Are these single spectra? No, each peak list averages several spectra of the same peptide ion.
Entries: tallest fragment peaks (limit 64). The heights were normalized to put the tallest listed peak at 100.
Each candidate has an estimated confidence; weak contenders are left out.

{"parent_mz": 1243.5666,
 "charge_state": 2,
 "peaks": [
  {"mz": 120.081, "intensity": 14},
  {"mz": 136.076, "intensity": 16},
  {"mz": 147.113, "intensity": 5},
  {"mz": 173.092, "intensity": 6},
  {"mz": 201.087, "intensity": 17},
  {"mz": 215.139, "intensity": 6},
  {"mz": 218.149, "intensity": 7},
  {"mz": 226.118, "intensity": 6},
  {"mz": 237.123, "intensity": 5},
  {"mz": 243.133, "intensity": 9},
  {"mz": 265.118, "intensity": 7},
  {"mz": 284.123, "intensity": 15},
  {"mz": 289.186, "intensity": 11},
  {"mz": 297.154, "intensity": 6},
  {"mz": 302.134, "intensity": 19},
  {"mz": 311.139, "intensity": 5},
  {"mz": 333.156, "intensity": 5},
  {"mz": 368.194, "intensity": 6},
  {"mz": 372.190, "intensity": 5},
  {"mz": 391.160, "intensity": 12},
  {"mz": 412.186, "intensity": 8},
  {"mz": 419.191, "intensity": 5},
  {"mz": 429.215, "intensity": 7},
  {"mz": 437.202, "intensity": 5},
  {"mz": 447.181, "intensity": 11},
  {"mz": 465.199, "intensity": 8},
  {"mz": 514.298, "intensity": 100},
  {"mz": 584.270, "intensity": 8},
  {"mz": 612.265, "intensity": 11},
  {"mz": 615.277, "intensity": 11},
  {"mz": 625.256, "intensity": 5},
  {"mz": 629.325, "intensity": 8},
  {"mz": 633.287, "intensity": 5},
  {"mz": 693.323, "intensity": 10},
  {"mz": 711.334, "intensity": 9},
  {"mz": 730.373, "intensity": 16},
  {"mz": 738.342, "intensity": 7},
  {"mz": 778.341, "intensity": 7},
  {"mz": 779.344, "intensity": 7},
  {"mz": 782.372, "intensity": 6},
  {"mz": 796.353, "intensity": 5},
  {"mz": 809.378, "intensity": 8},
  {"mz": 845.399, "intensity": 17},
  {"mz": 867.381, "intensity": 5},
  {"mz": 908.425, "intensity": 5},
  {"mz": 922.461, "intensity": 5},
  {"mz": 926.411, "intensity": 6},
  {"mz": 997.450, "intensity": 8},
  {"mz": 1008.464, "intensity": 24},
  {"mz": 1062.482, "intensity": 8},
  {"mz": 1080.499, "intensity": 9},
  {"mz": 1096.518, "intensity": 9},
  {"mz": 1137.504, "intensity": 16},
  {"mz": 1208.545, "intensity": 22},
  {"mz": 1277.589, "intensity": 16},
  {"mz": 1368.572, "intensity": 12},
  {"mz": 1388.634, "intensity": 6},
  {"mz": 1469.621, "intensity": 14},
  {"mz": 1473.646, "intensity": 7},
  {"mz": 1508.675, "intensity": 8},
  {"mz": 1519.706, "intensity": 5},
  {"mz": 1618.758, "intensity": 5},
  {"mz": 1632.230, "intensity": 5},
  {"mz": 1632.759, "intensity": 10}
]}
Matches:
1) ELFGADYANVQPHSGSQAN[Deamidated]FAVY (60%)
2) ELFGADYAN[Deamidated]VQPHSGSQANFAVY (25%)
3) ELFGADYANVQ[Deamidated]PHSGSQANFAVY (5%)
These differ only in where the modification sits.
Protein match: Serine hydroxymethyltransferase (glyA, P0A825); Position in protein: 84-106
Annotated peaks (best match):
243.133 b2 +EL
633.287 b6
796.353 b7 +Y
867.381 b8 +A
1080.499 b10 +NV
1208.545 b11 +Q
1388.634 y13-H2O
372.190 b3-H2O
429.215 b4-H2O
615.277 b6-H2O
778.341 b7-H2O
1062.482 b10-H2O
215.139 a2
120.081 imm F
136.076 imm Y

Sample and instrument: The origin of the sample is Escherichia coli. Fragmentation | HCD.